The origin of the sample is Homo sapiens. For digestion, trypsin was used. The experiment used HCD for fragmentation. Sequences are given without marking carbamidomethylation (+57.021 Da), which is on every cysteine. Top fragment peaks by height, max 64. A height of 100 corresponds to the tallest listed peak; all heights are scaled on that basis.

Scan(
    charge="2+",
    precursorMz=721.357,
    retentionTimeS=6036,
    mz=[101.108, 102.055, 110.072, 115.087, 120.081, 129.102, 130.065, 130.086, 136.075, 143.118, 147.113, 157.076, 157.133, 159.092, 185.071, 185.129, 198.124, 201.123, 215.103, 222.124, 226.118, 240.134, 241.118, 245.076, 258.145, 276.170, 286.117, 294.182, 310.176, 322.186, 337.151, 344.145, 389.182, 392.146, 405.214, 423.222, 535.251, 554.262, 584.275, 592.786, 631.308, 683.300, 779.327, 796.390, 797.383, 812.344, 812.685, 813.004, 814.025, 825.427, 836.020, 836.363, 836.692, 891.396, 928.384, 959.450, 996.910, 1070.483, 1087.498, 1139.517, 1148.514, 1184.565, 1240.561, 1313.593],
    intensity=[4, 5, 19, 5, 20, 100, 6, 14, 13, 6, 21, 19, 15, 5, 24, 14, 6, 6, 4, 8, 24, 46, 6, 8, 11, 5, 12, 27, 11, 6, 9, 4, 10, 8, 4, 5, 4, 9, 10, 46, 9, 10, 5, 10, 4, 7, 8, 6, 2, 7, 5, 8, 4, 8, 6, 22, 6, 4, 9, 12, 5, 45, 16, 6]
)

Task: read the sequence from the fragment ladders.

Precursor m/z 721.357, charge 2+, neutral mass 1440.699 Da.

y series (read from the C-terminus; start 19.018, water plus a proton):
y1 147.113: +128.095 = K
y2 294.182: +147.069 = F
y3 423.222: +129.040 = E
y4 554.262: +131.040 = M
y5 683.300: +129.038 = E
y6 796.390: +113.090 = L/I
y7 959.450: +163.060 = Y
y8 1087.498: +128.048 = Q
y9 1184.565: +97.067 = P
y10 1313.593: +129.028 = E
Gap from the last y ion to MH+: 128.11 = K

b ladder, read from the N-terminal end, beginning with a proton (1.007):
b2 258.145: +257.138 = a gap (could be E + K, or R + T, in either order)
b? 1148.514: +890.369 = residues not identified by this step
From the last b ion to the whole peptide (MH+ - H2O): 275.18 = a gap (could be F + K, in either order)

Calculated mass 1440.696 Da; matched peptide KEPQYLEMEFK. The mass differences alone cannot distinguish L from I.

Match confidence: confident, 99%
Fragment matches:
mz,ion
129.102,y_1-H2O
240.134,b_2-H2O
592.786,y_9^2
1184.565,y_9
294.182,y_2
226.118,internal PQ
959.450,y_7
147.113,y_1
120.081,immonium F
130.086,y_1-NH3
136.075,immonium Y
258.145,b_2
796.390,y_6
584.275,y_9-NH3^2
389.182,internal PQY
683.300,y_5
554.262,y_4
1087.498,y_8
631.308,internal PQYLE
198.124,internal PQ-CO
1313.593,y_10
241.118,b_2-NH3
102.055,immonium E
423.222,y_3
1148.514,b_9
276.170,y_2-H2O
101.108,a_1
1070.483,y_8-NH3
405.214,y_3-H2O
535.251,y_8-H2O^2